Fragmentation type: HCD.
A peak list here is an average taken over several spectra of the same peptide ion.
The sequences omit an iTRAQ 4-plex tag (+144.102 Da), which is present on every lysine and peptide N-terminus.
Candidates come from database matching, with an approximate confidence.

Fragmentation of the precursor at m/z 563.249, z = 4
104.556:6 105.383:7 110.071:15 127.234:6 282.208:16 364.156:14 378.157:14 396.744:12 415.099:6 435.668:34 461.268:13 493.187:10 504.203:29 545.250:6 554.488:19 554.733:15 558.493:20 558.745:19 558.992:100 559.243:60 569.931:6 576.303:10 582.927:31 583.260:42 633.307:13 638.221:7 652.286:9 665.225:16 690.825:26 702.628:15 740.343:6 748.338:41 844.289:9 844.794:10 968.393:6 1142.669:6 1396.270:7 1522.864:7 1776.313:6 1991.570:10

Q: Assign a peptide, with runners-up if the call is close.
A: DEDNHDDNDDENDKK
Certainty: 99%
Also possible: none found

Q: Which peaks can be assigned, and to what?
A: y2²⁺ 282.208 | y4²⁺ 396.744 | y5²⁺ 461.268 | y8²⁺ 633.307 | y9²⁺ 690.825 | y10²⁺ 748.338 | y12³⁺ 582.927 | b3 504.203 | b5²⁺ 378.157 | b6²⁺ 435.668 | b7²⁺ 493.187 | b10²⁺ 665.225 | b13²⁺ 844.289 | precursor-H2O⁴⁺ 558.745 | precursor-NH3⁴⁺ 558.992 | imm H 110.071 | precursor-NH3⁴⁺ 13C 559.243 | y12³⁺ 13C 583.260 | b13²⁺ 13C 844.794